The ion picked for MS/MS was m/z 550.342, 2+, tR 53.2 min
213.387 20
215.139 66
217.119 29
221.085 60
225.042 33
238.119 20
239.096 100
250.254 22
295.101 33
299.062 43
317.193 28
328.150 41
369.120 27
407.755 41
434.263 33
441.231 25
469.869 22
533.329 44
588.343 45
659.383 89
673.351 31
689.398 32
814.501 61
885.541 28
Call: TIAPALVSK(+72.02)K (0.35)
Marked peaks: [(434.26, "y3 +SK(+72.02)K"), (533.33, "y4 +V"), (814.50, "y7 +PAL"), (407.76, "y7++"), (885.54, "y8 +A"), (215.14, "b2 +TI")]

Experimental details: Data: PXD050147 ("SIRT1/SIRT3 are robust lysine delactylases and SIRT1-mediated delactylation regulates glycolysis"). The origin of the sample is Homo sapiens. Conditions of this sample: strain: HepG2; material: cells; health: hepatoblastoma; genotype: SIRT1 knockout; extract: lysine lactylation peptide enrichment (pan anti-Kla). Protein cleavage by trypsin. Acquisition: HCD on Q Exactive HF.